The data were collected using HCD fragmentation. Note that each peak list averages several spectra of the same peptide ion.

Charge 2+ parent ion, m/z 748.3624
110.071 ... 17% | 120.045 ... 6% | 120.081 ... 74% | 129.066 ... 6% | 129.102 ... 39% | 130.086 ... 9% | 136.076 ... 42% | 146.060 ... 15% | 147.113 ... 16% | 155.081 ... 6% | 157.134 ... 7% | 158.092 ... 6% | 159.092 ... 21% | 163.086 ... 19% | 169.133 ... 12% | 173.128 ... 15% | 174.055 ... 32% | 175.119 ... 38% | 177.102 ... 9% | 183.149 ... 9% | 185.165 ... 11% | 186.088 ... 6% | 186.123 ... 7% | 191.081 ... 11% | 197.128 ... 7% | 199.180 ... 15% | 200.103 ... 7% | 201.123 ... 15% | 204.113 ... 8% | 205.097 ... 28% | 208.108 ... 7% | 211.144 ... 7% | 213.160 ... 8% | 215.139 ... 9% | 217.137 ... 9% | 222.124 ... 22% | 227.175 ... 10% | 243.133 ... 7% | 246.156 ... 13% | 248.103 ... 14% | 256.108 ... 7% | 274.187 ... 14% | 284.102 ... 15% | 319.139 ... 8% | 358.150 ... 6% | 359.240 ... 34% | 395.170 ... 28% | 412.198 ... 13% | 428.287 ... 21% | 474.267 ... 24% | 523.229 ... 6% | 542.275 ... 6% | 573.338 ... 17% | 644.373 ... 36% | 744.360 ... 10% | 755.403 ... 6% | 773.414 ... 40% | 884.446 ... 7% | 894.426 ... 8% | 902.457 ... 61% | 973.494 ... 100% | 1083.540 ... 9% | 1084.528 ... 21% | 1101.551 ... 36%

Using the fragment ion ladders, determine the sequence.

The precursor ion (m/z 748.3624, charge 2+) has a neutral mass of 1494.710 Da.

The y ions, taken from the C-terminus, build up from water plus a proton (19.018):
y1 175.119: +156.101 = R
y2 246.156: +71.037 = A
y3 359.240: +113.084 = L/I
y4 474.267: +115.027 = D
y5 573.338: +99.071 = V
y6 644.373: +71.035 = A
y7 773.414: +129.041 = E
y8 902.457: +129.043 = E
y9 973.494: +71.037 = A
y10 1101.551: +128.057 = Q
What is left from the last y ion to MH+: 394.17 = an unresolved gap

b series | from N-terminus | start H+ (1.007):
b2 205.097: +204.090 = a gap that fits F + G (order open)
b3 395.170: +190.073 = W(+3.99)
b4 523.229: +128.059 = Q

Together the steps give (204.090 Da)W[Trp->Kynurenin]QAEEAVDLAR, with each open stretch written as its mass. L = Leu or Ile.

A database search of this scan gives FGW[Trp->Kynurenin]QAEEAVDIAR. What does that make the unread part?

The gap of 204.090 is FG, calculated 204.090.
Whole peptide: calculated 1494.710 Da, measured 1494.710.

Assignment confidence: almost certain
Fragment annotation:
973.494	y9
120.081	immonium F
902.457	y8
773.414	y7
175.119	y1
1101.551	y10
644.373	y6
359.240	y3
395.170	b3
205.097	b2
474.267	y4
1084.528	y10-NH3
159.092	immonium W
573.338	y5
248.103	internal-GW[Trp->Kynurenin]
246.156	y2
1083.540	y10-H2O
177.102	a2
319.139	internal-W[Trp->Kynurenin]Q
884.446	y8-H2O
200.103	internal-QA
158.092	y1-NH3
542.275	y10-H2O^2
523.229	b4
755.403	y7-H2O